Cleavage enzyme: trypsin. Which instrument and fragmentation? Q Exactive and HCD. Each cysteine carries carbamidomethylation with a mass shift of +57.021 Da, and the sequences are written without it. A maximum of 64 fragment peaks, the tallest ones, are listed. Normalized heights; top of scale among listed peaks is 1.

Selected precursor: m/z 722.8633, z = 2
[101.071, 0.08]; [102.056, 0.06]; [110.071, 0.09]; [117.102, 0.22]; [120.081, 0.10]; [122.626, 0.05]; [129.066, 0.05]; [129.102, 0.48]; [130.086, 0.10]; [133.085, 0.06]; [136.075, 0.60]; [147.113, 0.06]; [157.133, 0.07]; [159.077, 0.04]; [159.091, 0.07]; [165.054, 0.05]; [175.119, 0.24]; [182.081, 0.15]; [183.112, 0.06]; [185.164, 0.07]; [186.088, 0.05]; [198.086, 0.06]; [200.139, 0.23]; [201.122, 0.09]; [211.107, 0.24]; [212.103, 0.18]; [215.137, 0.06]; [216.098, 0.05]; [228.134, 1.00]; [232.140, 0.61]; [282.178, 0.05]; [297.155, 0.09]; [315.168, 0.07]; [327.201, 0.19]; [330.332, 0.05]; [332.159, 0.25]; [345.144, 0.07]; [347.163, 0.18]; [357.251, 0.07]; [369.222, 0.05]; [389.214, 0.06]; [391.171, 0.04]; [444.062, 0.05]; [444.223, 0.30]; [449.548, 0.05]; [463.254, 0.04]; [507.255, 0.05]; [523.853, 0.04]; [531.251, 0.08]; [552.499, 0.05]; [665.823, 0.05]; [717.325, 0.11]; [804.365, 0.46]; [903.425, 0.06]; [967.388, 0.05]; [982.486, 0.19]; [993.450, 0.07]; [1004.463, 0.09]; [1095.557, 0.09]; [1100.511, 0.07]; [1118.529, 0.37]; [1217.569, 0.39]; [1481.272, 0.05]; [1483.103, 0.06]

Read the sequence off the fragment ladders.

At charge 2+, a precursor m/z of 722.8633 gives a neutral mass of 1443.712 Da.

The y series goes from the C-terminus, and its starting value is water plus a proton (19.018):
y1 175.119: +156.101 = R
y2 232.140: +57.021 = G
y3 347.163: +115.023 = a mass that would fit D
y4 444.223: +97.060 = P
y5 531.251: +87.028 = S
y6 717.325: +186.074 = W
y7 804.365: +87.040 = S
y8 903.425: +99.060 = V
y9 1004.463: +101.038 = T
y11 1217.569: +213.106 = a gap that may be G + R, or N + V (this step gives no order)
Subtracting the last y ion from MH+: 227.15 = a gap that may be A + R, or K + V (this step gives no order)

b ions read from the N-terminal end; the starting point is a proton (1.007):
b2 228.134: +227.127 = a gap that may be A + R, or L/I + N, or Q + V (this step gives no order)
b3 327.201: +99.067 = V

Given the precursor mass, the b ion at 327.201 and the y ion at 1004.463 break bonds that are 114.06 apart: N

Partial sequence: (227.127 Da)VNTVSWSP(115.023 Da)GR.

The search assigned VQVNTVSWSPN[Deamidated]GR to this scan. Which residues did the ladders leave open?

Gap 227.127 -> VQ (227.127)
Gap 115.023 -> N[Deamidated] (115.027)
Peptide mass: 1443.711 Da (calculated).

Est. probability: 99%
Fragment ions:
Imm-Q 101.071
Imm-W 159.091
y1 175.119
internal TV-H2O 183.112
internal NT-H2O 198.086
a2 200.139
internal TV 201.122
b2-NH3 211.107
internal NT 216.098
b2 228.134
y2 232.140
b3 327.201
y3 347.163
y4 444.223
y5 531.251
y6 717.325
y7 804.365
y8 903.425
y9 1004.463
y10-H2O 1100.511
y10 1118.529
y11 1217.569